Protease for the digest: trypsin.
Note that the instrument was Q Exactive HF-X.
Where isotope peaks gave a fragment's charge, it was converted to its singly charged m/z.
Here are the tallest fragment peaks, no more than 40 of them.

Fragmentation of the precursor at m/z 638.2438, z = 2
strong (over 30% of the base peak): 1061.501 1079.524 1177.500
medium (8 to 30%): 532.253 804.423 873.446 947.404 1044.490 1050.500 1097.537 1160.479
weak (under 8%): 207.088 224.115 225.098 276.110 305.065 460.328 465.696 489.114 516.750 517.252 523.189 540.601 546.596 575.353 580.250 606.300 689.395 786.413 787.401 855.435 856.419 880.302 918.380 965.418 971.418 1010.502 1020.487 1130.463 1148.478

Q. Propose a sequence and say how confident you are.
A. S[Phospho]HS[Phospho]DNDR[Label:13C(6)]FK[Label:2H(4)] - 0.99

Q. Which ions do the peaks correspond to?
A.
873.446,y7-H3PO4
804.423,y6
305.065,b2
207.088,b2-H3PO4
689.395,y5
1010.502,y8-H3PO4
460.328,y3
971.418,y7
575.353,y4
489.114,b4-H3PO4
787.401,y6-NH3
880.302,b7-H3PO4
786.413,y6-H2O

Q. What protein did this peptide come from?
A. Serine/arginine-rich splicing factor 10 (SRSF10, O75494), residues 158 to 166.

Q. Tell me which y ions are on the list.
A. y3, y4, y5, y6 and y7.

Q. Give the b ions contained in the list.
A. b2.